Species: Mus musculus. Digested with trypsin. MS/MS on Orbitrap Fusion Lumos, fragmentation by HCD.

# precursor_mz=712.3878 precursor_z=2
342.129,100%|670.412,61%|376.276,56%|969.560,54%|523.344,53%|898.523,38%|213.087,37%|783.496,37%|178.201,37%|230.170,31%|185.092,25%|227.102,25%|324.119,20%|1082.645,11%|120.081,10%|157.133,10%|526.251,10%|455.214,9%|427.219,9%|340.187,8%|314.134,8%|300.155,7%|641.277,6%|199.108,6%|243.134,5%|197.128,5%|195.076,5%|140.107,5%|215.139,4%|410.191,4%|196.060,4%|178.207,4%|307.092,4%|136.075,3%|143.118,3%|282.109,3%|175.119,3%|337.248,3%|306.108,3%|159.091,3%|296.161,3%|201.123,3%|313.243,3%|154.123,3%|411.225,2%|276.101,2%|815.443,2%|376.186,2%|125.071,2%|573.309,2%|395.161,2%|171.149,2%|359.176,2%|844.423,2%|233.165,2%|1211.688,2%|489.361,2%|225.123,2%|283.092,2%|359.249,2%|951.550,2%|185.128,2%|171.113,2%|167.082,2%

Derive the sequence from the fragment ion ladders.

The precursor appears at m/z 712.3878 with charge 2+; its neutral mass is 1422.761 Da.

y series | from C-terminus | start H2O + H+ (19.018):
y1 376.276: +357.258 = K(+229.16)
y2 523.344: +147.068 = F
y3 670.412: +147.068 = F
y4 783.496: +113.084 = L/I
y5 898.523: +115.027 = D
y6 969.560: +71.037 = A
y7 1082.645: +113.085 = L/I
y8 1211.688: +129.043 = E
Final y -> MH+: 212.08 = possibly D + P (order not shown)

Beginning at a proton (1.007), read the b ions from the N-terminus:
b2 213.087: +212.080 = possibly D + P (order not shown)
b3 342.129: +129.042 = E
b4 455.214: +113.085 = L/I
b5 526.251: +71.037 = A
b6 641.277: +115.026 = D

Result: <212.080>ELADLFFK[TMT6plex], incomplete where a mass is shown. L stands for leucine or isoleucine, which have the same mass.

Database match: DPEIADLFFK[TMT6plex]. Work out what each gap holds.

The gap of 212.080 is DP, calculated 212.080.
Whole peptide: calculated 1422.760 Da, measured 1422.761.

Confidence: 0.99
Labelled peaks:
120.081  imm. F
157.133  internal IA-CO
185.092  a2
185.128  internal IA
195.076  b2-H2O
199.108  internal PE-CO
213.087  b2
215.139  internal EI-CO
225.123  internal EI-H2O
227.102  internal PE
230.170  cleaved tag
243.134  internal EI
300.155  internal IAD
314.134  a3
324.119  b3-H2O
340.187  internal PEI
342.129  b3
359.249  y1-NH3
376.186  internal DLF
376.276  y1
411.225  internal PEIA
427.219  a4
455.214  b4
523.344  y2
526.251  b5
641.277  b6
670.412  y3
783.496  y4
898.523  y5
951.550  y6-H2O
969.560  y6
1082.645  y7
1211.688  y8